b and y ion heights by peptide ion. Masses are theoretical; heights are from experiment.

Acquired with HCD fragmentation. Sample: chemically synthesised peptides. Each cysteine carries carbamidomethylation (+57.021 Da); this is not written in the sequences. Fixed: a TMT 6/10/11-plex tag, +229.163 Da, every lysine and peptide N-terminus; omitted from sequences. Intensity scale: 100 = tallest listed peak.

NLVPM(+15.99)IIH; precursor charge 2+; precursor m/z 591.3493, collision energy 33
156.077 100 y1
269.161 29 y2
344.213 3 b1
382.245 3 y3
457.297 16 b2
556.366 99 b3
626.333 7 y5
653.418 1 b4
800.454 28 b5
913.538 23 b6
1026.622 15 b7

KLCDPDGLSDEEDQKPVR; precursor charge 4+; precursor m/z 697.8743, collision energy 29
175.119 6 y1
294.218 1 b1^2+
350.760 2 b2^2+
371.240 3 y3
428.782 28 y5^2+
430.775 3 b3^2+
486.295 8 y6^2+
488.289 100 b4^2+
550.817 7 y7^2+
594.328 16 b6^2+
605.309 3 y14^3+
615.338 15 y8^2+
622.839 5 b7^2+
679.381 2 b8^2+
716.367 2 y10^2+
780.411 14 b10^2+
801.420 18 y12^2+
806.752 7 b15^3+
844.932 4 b11^2+
856.557 3 y5
872.126 6 b17^3+
907.460 65 y14^2+
909.453 4 b12^2+
966.967 11 b13^2+
975.570 3 b4

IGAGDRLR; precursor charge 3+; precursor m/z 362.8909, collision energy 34
175.119 84 y1
222.656 90 y3^2+
280.169 6 y4^2+
288.203 44 y2
308.680 6 y5^2+
343.254 28 b1
344.198 7 y6^2+
372.709 55 y7^2+
400.235 35 b6^2+
400.276 100 b2
444.304 11 y3
471.313 34 b3
528.334 18 b4
616.353 2 y5
643.361 28 b5
744.411 10 y7

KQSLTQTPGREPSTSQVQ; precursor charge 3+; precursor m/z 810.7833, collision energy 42
147.076 100 y1
246.145 33 y2
294.218 14 b1^2+
358.247 27 b2^2+
401.763 62 b3^2+
458.305 47 b4^2+
508.829 47 b5^2+
572.858 66 b6^2+
587.428 31 b1
623.382 51 b7^2+
700.419 5 b9^2+
715.487 14 b2
746.368 8 y7
778.470 8 b10^2+
802.519 12 b3
842.991 12 b11^2+
915.603 11 b4
935.033 4 b13^2+
985.557 9 b14^2+
1016.650 13 b5
1029.073 17 b15^2+
1093.103 13 b16^2+
1144.709 12 b6
1185.586 28 y11
1245.757 9 b7

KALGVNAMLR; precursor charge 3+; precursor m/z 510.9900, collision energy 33
175.119 100 y1
288.203 10 y2
294.218 26 b1^2+
329.736 21 b2^2+
386.278 18 b3^2+
414.789 14 b4^2+
419.243 3 y3
464.323 8 b5^2+
521.345 47 b6^2+
556.863 62 b7^2+
587.428 3 b1
604.324 6 y5
622.383 57 b8^2+
678.926 27 b9^2+
760.413 14 y7
873.497 5 y8
944.535 8 y9

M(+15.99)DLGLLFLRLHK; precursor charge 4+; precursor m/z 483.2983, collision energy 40
257.171 9 y2^2+
313.713 3 y3^2+
348.229 2 y6^3+
376.276 38 y1
377.206 12 b1
391.764 7 y4^2+
448.306 30 y5^2+
492.233 61 b2
513.335 39 y2
521.840 100 y6^2+
578.382 74 y7^2+
605.317 10 b3
626.419 18 y3
634.924 11 y8^2+
662.338 59 b4
663.435 26 y9^2+
775.422 15 b5

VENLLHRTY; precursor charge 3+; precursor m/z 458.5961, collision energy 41
182.081 8 y1
283.129 2 y2
288.648 5 y4^2+
329.239 32 b1
439.230 13 y3
458.281 81 b2
572.324 100 b3
576.289 46 y4
685.408 11 b4
689.373 17 y5
798.492 1 b5
802.457 1 y6

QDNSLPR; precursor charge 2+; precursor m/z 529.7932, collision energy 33
175.119 39 y1
272.172 27 y2
358.229 18 b1
473.256 89 b2
586.331 100 y5
674.331 45 b4
701.358 16 y6
787.415 80 b5
884.468 11 b6

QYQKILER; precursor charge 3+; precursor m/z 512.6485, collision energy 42
175.119 100 y1
304.162 9 y2
358.229 36 b1
417.246 13 y3
444.297 4 y5^2+
503.808 84 b4^2+
508.327 5 y6^2+
521.292 20 b2
530.330 8 y4
560.350 37 b5^2+
589.858 19 y7^2+
616.892 14 b6^2+
649.351 15 b3
681.413 23 b7^2+
1015.646 2 y6
1178.709 4 y7

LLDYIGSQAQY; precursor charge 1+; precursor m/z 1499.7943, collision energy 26
343.254 16 b1
456.338 22 b2
571.365 96 b3
653.289 5 y6
734.429 65 b4
766.373 6 y7
847.513 100 b5
904.534 31 b6
929.436 5 y8
991.566 27 b7
1119.625 37 b8
1190.662 33 b9
1318.720 26 b10